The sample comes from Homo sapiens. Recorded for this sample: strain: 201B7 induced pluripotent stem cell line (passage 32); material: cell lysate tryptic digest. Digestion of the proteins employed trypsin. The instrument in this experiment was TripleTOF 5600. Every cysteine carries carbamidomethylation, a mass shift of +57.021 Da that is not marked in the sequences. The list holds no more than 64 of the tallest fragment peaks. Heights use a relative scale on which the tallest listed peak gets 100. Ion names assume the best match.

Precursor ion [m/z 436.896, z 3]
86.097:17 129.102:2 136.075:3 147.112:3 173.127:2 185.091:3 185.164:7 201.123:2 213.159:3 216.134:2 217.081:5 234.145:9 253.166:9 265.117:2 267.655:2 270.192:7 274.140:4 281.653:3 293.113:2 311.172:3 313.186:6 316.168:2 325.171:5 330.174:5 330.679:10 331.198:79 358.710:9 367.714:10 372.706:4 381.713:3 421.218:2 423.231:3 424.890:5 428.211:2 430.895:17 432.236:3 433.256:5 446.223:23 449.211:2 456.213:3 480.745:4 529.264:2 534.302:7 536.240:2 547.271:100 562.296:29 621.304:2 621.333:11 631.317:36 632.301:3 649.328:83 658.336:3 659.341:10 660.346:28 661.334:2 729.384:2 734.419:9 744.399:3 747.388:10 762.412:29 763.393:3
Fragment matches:
ion	m/z
y1 +K	147.112
y2 +S	234.145
y3 +P	331.198
y4 +D	446.223
y5 +T	547.271
y5++	274.140
y6 +L	660.346
y6++	330.679
y7 +S	747.388
b2 +IR	270.192
b3 +Y	433.256
b4 +E	562.296
b4++	281.653
b5 +S	649.328
b5++	325.171
b6 +L	762.412
b6++	381.713
b7++ +T	432.236
y1-H2O	129.102
y2-H2O	216.134
y3-H2O	313.186
y4-H2O	428.211
y5-H2O	529.264
y7-H2O	729.384
b2-NH3	253.166
b5-H2O	631.317
b5-NH3	632.301
b5-H2O++	316.168
b6-H2O	744.399
b6-H2O++	372.706
b7-H2O++	423.231
b8-H2O++	480.745
a4	534.302
a5	621.333
a6	734.419
parent-H2O+++	430.895
internal-SL-CO	173.127
internal-PS	185.091
internal-SL	201.123
internal-ES	217.081
internal-YE-CO	265.117
internal-YE	293.113
internal-RYE	449.211
immonium L/I	86.097
immonium Y	136.075
Interpretation: IRYESLTDPSK, probability 99%
Modifications: none; Chemical formula: C57H93N15O20; Monoisotopic mass: 1307.6721 Da; Explained intensity: 89%; Cleavages seen: 9 of 10; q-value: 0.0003; Measured neutral mass: 1307.666 Da; Order not shown by the fragments: I1-R2